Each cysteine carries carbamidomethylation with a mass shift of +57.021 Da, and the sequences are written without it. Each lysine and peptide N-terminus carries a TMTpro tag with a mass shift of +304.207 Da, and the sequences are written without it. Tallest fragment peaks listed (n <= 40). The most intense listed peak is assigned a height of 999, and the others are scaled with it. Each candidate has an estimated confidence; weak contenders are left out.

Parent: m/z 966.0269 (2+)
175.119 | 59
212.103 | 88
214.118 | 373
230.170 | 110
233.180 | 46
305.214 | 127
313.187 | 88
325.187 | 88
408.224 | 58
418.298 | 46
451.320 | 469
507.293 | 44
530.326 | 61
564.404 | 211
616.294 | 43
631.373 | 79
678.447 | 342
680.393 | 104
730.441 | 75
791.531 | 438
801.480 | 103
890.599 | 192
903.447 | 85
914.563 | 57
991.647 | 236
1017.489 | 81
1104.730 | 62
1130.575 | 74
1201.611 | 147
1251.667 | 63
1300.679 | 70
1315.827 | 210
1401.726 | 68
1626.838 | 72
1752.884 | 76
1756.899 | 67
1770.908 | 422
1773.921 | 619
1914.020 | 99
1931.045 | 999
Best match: PQTVALNGPSPWGFR (90%)
Modified residues: only the fixed ones
Monoisotopic mass: 1930.0386 Da
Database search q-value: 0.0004
From protein: PDZ and LIM domain protein 4 (PDLIM4, A0A9F2R0F8)
Species: Python bivittatus
Neutral mass: 1930.039 Da
Order not fixed by the main ion series: P1-Q2, G8-F14
Matched peaks: 175.12 = y1, 305.21 = tag ion, 530.33 = b2, 631.37 = b3, 730.44 = b4, 801.48 = b5, 903.45 = y8, 914.56 = b6, 1017.49 = y9, 1130.58 = y10, 1201.61 = y11, 1300.68 = y12, 1401.73 = y13, 1931.05 = parent

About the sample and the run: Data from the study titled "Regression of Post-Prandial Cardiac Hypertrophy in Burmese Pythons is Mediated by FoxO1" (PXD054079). The sample was obtained from Python bivittatus. The sample: material: heart ventricle tissue; mixed: pooled feeding timepoints (TMT multiplex). The proteins had been digested by trypsin. Which instrument? Q Exactive HF-X. Processing: isotope clusters collapsed and converted to charge 1; other peaks left as measured.